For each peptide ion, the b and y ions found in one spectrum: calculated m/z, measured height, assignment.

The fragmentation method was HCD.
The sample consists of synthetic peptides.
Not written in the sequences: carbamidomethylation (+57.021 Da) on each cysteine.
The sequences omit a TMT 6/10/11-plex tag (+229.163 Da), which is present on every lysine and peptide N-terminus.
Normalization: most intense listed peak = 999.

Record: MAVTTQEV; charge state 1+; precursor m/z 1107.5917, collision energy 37
```
118.086=20 [y1]
361.211=619 [b1]
432.248=999 [b2]
531.316=559 [b3]
632.364=280 [b4]
733.412=110 [b5]
861.470=60 [b6]
990.513=60 [b7]
```

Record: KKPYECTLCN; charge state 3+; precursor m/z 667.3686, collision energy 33
```
133.061=191 [y1]
293.091=438 [y2]
294.218=67 [b1^2+]
406.175=56 [y3]
472.847=303 [b2^2+]
587.428=45 [b1]
602.905=112 [b4^2+]
747.441=348 [b6^2+]
797.965=999 [b7^2+]
854.507=640 [b8^2+]
934.523=67 [b9^2+]
```

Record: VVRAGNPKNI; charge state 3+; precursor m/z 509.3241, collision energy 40
```
132.102=119 [y1]
246.145=141 [y2]
292.708=282 [b3^2+]
329.239=652 [b1]
350.731=239 [y4^2+]
356.737=119 [b5^2+]
413.758=500 [b6^2+]
428.307=554 [b2]
462.285=98 [b7^2+]
599.367=337 [y9^2+]
603.403=304 [y3]
655.445=87 [b4]
700.456=999 [y4]
712.467=250 [b5]
814.498=119 [y5]
826.510=261 [b6]
923.562=130 [b7]
942.557=109 [y7]
```

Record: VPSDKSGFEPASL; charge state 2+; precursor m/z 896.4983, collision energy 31
```
219.134=40 [y2]
290.171=20 [y3]
329.239=949 [b1]
387.224=230 [y4]
513.323=10 [b3]
516.266=20 [y5]
536.824=50 [b6^2+]
565.335=40 [b7^2+]
628.350=250 [b4]
638.869=140 [b8^2+]
703.390=999 [b9^2+]
732.383=140 [y12^2+]
751.916=130 [b10^2+]
787.435=360 [b11^2+]
830.951=230 [b12^2+]
985.608=20 [b5]
1072.640=10 [b6]
1164.646=150 [y9]
1276.730=30 [b8]
1279.673=10 [y10]
1405.773=100 [b9]
1463.758=310 [y12]
```

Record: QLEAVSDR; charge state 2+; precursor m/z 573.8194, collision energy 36
```
175.119=999 [y1]
290.146=20 [y2]
358.229=340 [b1]
377.178=30 [y3]
471.313=150 [b2]
476.246=30 [y4]
547.283=240 [y5]
600.355=360 [b3]
671.393=490 [b4]
676.326=120 [y6]
770.461=320 [b5]
789.410=260 [y7]
857.493=110 [b6]
972.520=430 [b7]
```

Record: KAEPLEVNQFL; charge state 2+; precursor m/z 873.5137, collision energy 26
```
132.102=10 [y1]
279.170=30 [y2]
407.229=20 [y3]
499.326=30 [b5^2+]
521.272=30 [y4]
563.847=150 [b6^2+]
587.428=30 [b1]
613.381=140 [b7^2+]
620.340=10 [y5]
658.465=20 [b2]
670.403=220 [b8^2+]
734.432=999 [b9^2+]
787.508=120 [b3]
807.966=619 [b10^2+]
959.520=50 [y8]
997.645=30 [b5]
1126.687=70 [b6]
1225.756=110 [b7]
1339.799=50 [b8]
1467.857=10 [b9]
```

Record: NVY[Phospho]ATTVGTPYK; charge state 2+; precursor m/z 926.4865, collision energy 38
```
344.213=609 [b1]
376.276=849 [y1]
443.282=400 [b2]
539.339=120 [y2]
636.392=999 [y3]
686.311=210 [b3]
737.440=200 [y4]
757.348=150 [b4]
794.461=350 [y5]
858.396=100 [b5]
893.529=120 [y6]
959.444=50 [b6]
994.577=80 [y7]
1058.512=60 [b7]
1095.625=80 [y8]
1115.534=50 [b8]
1166.662=40 [y9]
1409.692=20 [y10]
1476.697=30 [b11]
```

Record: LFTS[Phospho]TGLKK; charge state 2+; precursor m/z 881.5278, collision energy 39
```
343.254=909 [b1]
376.276=999 [y1]
452.323=40 [y4^2+]
490.323=460 [b2]
502.847=60 [y5^2+]
591.370=130 [b3]
733.534=260 [y2]
846.618=70 [y3]
903.639=180 [y4]
1004.687=130 [y5]
```

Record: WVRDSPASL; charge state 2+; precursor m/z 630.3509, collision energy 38
```
132.102=180 [y1]
219.134=450 [y2]
290.171=20 [y3]
387.224=200 [y4]
393.727=999 [b4^2+]
416.250=220 [b1]
437.243=310 [b5^2+]
474.256=80 [y5]
485.769=110 [b6^2+]
515.318=210 [b2]
521.288=370 [b7^2+]
564.804=500 [b8^2+]
671.419=30 [b3]
745.384=50 [y7]
786.446=110 [b4]
844.452=150 [y8]
873.478=50 [b5]
1041.568=90 [b7]
1128.600=30 [b8]
```